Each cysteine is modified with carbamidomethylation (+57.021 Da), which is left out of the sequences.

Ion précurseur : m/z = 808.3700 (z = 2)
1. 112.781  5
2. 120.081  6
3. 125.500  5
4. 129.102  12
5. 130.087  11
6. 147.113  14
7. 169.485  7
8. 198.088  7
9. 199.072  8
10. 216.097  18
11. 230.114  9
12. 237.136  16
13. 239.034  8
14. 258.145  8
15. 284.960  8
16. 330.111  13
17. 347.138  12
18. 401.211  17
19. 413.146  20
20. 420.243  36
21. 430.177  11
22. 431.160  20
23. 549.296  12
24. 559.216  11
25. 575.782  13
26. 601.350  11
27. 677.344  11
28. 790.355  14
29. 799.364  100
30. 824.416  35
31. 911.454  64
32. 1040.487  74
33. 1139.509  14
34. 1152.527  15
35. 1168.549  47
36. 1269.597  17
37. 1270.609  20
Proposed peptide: QSMTQESFQESSVK
Confidence: very high, 99%
Modified residues: none
Formula: C66H106N18O27S
Monoisotopic mass: 1614.7196 Da
Error: +3.6 ppm
Share of listed intensity explained: 80%
Order taken from the database: Q1-S2, S11-V13
Fragment matches:
120.081	immonium F
129.102	y1-H2O
130.087	y1-NH3
147.113	y1
198.088	b2-H2O
199.072	b2-NH3
216.097	b2
230.114	internal TQ
330.111	b3-NH3
347.138	b3
420.243	y4
430.177	b4-H2O
431.160	b4-NH3
549.296	y5
559.216	b5-NH3
575.782	y10-H2O++
677.344	y6
799.364	precursor-H2O++
824.416	y7
911.454	y8
1040.487	y9
1168.549	y10
1269.597	y11
1270.609	y11 M+1

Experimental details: This one is from Homo sapiens. Experimental condition: material: peripheral blood mononuclear cell nuclear extract; treatment: none (nuclear proteome); extract: nuclear extract, FASP digest; method: label-free, SAX fractionation; fraction: SAX pH 4. Fragmentation method: HCD.